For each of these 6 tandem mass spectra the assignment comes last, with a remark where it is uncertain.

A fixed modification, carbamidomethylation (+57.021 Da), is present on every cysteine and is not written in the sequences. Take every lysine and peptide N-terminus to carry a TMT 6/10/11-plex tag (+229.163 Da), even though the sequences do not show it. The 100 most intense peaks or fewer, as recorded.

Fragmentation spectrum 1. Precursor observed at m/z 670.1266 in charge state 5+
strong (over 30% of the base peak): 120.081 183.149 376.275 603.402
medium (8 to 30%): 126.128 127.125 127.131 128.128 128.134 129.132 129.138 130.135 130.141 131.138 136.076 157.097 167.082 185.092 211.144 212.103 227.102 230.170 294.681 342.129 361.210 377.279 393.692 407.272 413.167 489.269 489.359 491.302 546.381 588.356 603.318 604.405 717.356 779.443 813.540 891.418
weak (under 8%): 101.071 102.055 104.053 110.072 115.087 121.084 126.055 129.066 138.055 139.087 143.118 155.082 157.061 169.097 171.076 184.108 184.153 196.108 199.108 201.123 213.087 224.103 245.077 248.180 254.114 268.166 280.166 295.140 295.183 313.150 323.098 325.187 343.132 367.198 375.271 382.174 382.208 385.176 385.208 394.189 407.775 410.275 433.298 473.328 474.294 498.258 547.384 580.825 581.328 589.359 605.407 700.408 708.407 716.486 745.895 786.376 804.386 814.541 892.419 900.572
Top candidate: not identified

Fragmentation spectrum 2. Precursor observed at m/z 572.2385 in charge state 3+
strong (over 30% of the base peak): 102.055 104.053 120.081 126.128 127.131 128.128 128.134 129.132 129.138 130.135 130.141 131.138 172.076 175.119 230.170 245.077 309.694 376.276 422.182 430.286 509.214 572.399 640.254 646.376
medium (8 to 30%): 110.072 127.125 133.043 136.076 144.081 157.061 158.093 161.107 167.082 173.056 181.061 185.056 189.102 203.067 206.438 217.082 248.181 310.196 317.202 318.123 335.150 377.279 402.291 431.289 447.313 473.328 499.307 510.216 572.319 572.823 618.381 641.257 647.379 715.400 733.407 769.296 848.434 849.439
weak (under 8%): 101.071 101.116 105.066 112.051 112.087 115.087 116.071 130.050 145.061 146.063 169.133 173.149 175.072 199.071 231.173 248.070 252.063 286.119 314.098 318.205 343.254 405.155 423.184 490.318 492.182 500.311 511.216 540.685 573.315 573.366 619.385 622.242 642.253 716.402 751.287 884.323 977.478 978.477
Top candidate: SLS(ph)FSDEMSSCR - high; or SLSFS(ph)DEMSSCR - very low
The site of the modification is ambiguous.
Precursor mass error: -0.3 ppm
Peaks accounted for (top candidate): 175.119 (y1), 335.150 (y2), 422.182 (y3), 509.214 (y4), 640.254 (y5), 769.296 (y6), 884.323 (y7), 317.202 (b1), 430.286 (b2), 158.093 (y1-NH3), 318.123 (y2-NH3), 405.155 (y3-NH3), 492.182 (y4-NH3), 622.242 (y5-H2O), 751.287 (y6-H2O), 499.307 (b3-H3PO4), 646.376 (b4-H3PO4), 733.407 (b5-H3PO4), 848.434 (b6-H3PO4), 977.478 (b7-H3PO4), 402.291 (a2), 157.061 (int. SS-H2O), 175.072 (int. SS), 185.056 (int. SD-H2O), 203.067 (int. SD), 217.082 (int. DE-CO), 245.077 (int. DE), 248.070 (int. SC), 102.055 (immonium E), 104.053 (immonium M), 112.087 (immonium R-NH3), 120.081 (immonium F), 133.043 (immonium C(cam)), 230.170 (cleaved tag), 126.128 (reporter ion), 127.125 (reporter ion), 127.131 (reporter ion), 128.128 (reporter ion), 128.134 (reporter ion), 129.132 (reporter ion), 129.138 (reporter ion), 130.135 (reporter ion), 130.141 (reporter ion), 131.138 (reporter ion), 231.173 (cleaved tag isotope), 318.205 (b1 isotope), 423.184 (y3 isotope), 431.289 (b2 isotope), 500.311 (b3-H3PO4 isotope), 510.216 (y4 isotope), 511.216 (y4 2nd isotope), 641.257 (y5 isotope), 642.253 (y5 2nd isotope), 647.379 (b4-H3PO4 isotope), 849.439 (b6-H3PO4 isotope), 978.477 (b7-H3PO4 isotope)

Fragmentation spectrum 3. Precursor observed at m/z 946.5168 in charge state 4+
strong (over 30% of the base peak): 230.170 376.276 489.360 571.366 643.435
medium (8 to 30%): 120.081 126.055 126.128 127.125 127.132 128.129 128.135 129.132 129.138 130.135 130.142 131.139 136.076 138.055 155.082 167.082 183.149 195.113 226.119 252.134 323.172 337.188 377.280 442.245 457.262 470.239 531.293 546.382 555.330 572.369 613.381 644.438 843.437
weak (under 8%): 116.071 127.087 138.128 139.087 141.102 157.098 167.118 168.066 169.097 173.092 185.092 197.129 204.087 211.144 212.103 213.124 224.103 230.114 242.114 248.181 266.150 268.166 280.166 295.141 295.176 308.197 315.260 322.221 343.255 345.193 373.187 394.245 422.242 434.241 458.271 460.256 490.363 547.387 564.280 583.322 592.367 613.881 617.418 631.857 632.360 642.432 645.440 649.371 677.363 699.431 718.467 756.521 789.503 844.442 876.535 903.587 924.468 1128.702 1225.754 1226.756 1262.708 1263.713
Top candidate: no confident match

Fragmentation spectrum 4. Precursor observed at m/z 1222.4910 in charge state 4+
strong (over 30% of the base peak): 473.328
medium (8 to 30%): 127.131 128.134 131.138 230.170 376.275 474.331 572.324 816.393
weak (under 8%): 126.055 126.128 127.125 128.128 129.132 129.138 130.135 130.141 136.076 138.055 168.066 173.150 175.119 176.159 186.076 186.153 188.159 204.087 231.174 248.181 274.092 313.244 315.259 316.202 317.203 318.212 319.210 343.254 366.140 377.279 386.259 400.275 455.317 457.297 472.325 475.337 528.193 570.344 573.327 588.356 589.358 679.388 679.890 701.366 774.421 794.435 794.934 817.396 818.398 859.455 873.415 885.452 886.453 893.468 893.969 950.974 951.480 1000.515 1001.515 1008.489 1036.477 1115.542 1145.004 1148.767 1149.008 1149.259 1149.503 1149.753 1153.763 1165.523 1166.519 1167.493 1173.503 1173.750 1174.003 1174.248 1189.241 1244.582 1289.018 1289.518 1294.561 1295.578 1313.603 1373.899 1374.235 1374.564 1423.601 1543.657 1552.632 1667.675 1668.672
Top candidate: unidentified

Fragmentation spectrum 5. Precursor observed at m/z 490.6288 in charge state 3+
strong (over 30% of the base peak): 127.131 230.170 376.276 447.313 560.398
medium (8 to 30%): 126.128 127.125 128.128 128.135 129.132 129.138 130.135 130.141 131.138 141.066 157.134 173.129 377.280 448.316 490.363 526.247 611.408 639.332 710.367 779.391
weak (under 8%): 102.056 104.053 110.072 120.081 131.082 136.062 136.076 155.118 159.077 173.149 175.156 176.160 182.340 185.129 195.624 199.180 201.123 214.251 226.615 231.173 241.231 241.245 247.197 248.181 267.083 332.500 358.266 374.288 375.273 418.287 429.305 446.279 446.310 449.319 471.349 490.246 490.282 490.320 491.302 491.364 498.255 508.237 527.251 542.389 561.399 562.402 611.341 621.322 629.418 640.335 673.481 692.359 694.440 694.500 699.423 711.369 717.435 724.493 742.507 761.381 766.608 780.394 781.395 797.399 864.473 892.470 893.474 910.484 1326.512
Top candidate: S(ph)LVTSLLAK - moderate; or SLVT(ph)SLLAK - very low
The site of the modification is ambiguous.
Peaks accounted for (top candidate): 376.276 (y1), 447.313 (y2), 560.398 (y3), 673.481 (y4), 710.367 (b4), 797.399 (b5), 910.484 (b6), 358.266 (y1-H2O), 429.305 (y2-H2O), 542.389 (y3-H2O), 742.507 (y5-H2O), 692.359 (b4-H2O), 699.423 (b5-H3PO4), 779.391 (b5-H2O), 892.470 (b6-H2O), 157.134 (int. LA-CO), 173.129 (int. VT-CO), 185.129 (int. LA), 201.123 (int. VT), 230.170 (cleaved tag), 126.128 (reporter ion), 127.125 (reporter ion), 127.131 (reporter ion), 128.128 (reporter ion), 128.135 (reporter ion), 129.132 (reporter ion), 129.138 (reporter ion), 130.135 (reporter ion), 130.141 (reporter ion), 131.138 (reporter ion), 231.173 (cleaved tag isotope), 377.280 (y1 isotope), 448.316 (y2 isotope), 449.319 (y2 2nd isotope), 561.399 (y3 isotope), 562.402 (y3 2nd isotope), 711.369 (b4 isotope), 780.394 (b5-H2O isotope), 781.395 (b5-H2O 2nd isotope), 893.474 (b6-H2O isotope)

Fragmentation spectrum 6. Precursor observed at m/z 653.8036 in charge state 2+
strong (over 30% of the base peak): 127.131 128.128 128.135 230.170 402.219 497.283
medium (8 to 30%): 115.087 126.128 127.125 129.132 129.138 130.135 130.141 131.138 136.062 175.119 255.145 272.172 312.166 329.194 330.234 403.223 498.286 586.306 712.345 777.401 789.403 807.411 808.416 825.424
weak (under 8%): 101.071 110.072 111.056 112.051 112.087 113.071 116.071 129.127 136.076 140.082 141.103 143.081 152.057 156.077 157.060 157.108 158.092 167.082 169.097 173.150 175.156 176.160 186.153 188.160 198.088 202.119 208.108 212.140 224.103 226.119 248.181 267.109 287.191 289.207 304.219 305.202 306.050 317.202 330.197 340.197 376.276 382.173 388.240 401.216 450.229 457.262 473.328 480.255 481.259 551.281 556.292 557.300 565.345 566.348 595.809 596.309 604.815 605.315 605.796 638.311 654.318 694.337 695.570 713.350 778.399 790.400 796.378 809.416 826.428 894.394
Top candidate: GDPGSS(ph)PAGPR - high; or GDPGS(ph)SPAGPR - very low
The site of the modification is ambiguous.
Precursor mass error: +0.7 ppm
Peaks accounted for (top candidate): 175.119 (y1), 272.172 (y2), 329.194 (y3), 497.283 (y5), 287.191 (b1), 402.219 (b2), 556.292 (b4), 157.108 (y1-H2O), 158.092 (y1-NH3), 255.145 (y2-NH3), 312.166 (y3-NH3), 480.255 (y5-NH3), 807.411 (y9-H3PO4), 712.345 (b6-H3PO4), 604.815 (p-H3PO4^2), 141.103 (int. PA-CO), 169.097 (int. PA), 226.119 (int. PAG), 112.087 (immonium R-NH3), 230.170 (cleaved tag), 126.128 (reporter ion), 127.125 (reporter ion), 127.131 (reporter ion), 128.128 (reporter ion), 128.135 (reporter ion), 129.127 (reporter ion), 129.132 (reporter ion), 129.138 (reporter ion), 130.135 (reporter ion), 130.141 (reporter ion), 131.138 (reporter ion), 330.197 (y3 isotope), 403.223 (b2 isotope), 481.259 (y5-NH3 isotope), 498.286 (y5 isotope), 557.300 (b4 isotope), 605.315 (p-H3PO4^2 isotope), 713.350 (b6-H3PO4 isotope), 808.416 (y9-H3PO4 isotope), 809.416 (y9-H3PO4 2nd isotope)

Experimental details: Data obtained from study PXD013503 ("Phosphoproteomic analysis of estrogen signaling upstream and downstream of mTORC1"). Species of origin: Homo sapiens. Instrument used: Q Exactive.